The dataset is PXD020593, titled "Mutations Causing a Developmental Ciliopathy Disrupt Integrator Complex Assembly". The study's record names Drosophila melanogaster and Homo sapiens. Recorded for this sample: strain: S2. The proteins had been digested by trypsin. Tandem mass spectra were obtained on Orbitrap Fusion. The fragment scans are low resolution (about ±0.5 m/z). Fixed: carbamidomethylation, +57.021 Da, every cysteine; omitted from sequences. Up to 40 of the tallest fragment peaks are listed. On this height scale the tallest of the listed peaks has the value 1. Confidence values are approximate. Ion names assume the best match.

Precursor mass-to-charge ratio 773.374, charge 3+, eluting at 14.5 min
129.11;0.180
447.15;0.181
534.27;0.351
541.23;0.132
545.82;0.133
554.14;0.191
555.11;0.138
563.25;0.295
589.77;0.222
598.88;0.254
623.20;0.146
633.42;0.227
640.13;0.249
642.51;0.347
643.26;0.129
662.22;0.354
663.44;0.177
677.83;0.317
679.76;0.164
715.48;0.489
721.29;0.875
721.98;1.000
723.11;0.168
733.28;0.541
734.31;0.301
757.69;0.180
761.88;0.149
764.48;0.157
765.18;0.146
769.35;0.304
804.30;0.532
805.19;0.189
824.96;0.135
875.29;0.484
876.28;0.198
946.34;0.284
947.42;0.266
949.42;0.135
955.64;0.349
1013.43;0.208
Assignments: y4 (447.15), y5 (534.27), b6 (541.23), b14-18^2 (563.25), b15-18^2 (598.88), b7 (640.13), b16-18^2 (642.51), y6 (662.22), b17-18^2 (677.83), b18^2 (721.98), y7 (733.28), y7+i (734.31), b19^2 (757.69), y8 (804.30), y8+i (805.19), y9 (875.29), y9+i (876.28), y10 (946.34)
Top candidate: LAGGNQVGGGGSTSASAAAAAQSSANR
Probability: 90%
Calculated monoisotopic mass: 2317.1007 Da; Bonds covered: 9 of 26; Protein: Zinc finger protein hangover (hang, Q9VXG1); Location: 729-755; Taxon: Drosophila melanogaster; Order not fixed by the main ion series: L1-Q6, G8-A17, S24-R27